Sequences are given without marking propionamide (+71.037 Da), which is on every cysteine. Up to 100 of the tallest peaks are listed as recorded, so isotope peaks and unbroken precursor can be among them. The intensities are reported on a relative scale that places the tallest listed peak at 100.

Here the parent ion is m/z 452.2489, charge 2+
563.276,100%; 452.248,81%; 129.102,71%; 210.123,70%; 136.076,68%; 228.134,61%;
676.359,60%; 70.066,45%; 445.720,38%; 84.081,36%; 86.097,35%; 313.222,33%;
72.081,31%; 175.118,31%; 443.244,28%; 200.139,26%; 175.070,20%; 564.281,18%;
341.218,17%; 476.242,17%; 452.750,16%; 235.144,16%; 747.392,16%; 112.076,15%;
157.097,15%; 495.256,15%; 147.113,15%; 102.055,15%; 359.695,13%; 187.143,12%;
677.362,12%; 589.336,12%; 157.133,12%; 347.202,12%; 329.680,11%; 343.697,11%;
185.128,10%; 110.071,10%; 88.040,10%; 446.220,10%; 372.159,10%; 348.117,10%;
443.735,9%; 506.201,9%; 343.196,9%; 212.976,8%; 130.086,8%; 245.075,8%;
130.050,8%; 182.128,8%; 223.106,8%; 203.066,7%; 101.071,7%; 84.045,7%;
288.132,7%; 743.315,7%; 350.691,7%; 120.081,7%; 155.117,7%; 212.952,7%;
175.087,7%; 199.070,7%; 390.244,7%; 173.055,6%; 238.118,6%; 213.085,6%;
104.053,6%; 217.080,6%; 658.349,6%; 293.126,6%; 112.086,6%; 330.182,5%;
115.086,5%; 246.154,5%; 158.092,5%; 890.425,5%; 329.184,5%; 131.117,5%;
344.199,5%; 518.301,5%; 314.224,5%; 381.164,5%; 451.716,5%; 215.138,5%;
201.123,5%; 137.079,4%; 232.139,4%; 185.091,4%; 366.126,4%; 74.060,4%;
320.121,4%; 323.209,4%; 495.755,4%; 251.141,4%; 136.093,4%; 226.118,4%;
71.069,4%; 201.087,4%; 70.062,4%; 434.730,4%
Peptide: [+27.9949]-KALSETAR [tentative, 60%]; else K[+27.9949]ALSETAR [doubtful, 30%]
Same sequence; the site is what is uncertain.
Source protein: Fructose-bisphosphate aldolase B (ALDOB, Q3T0S5)
Taxon: Bos taurus
Observed mass: 902.483 Da
Peak labels (first sequence): 563.276: y5, 452.248: precursor²⁺, 129.102: a1, 210.123: b2-H2O, 228.134: b2, 676.359: y6, 84.081: imm(K-NH3), 86.097: imm(L/I), 313.222: a3, 175.118: y1, 443.244: precursor-H2O²⁺, 200.139: a2, 564.281: y5+i, 341.218: b3, 476.242: y4, 452.750: precursor²⁺+i, 747.392: y7, 157.097: b1, 102.055: imm(E), 677.362: y6+i, 157.133: int AL-CO, 347.202: y3, 329.680: y6-H2O²⁺, 185.128: int AL, 443.735: precursor-NH3²⁺, 84.045: imm(E-H2O), 199.070: int SE-H2O, 217.080: int SE, 658.349: b6, 112.086: imm(R-NH3), 330.182: y6-H2O²⁺+i, 246.154: y2, 158.092: y1-NH3, 314.224: a3+i, 201.123: int LS, 74.060: imm(T), 323.209: b3-H2O

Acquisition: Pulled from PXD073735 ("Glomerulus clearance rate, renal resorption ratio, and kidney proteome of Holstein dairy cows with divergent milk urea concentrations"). Sample organism: Bos taurus. Kidney cortex and medulla powder was lysed, separated by SDS-PAGE, and each lane cut into 10 slices for in-gel trypsin digestion. Peptides were run on EASY-nLC 1200 C18 nanoLC with a Q Exactive HF Orbitrap; slice data merged per animal. The sample: strain: German Holstein; material: kidney cortex and medulla; medium: total mixed ration, 15% crude protein. Proteins were proteolysed with trypsin. Spectrometer: Q Exactive HF.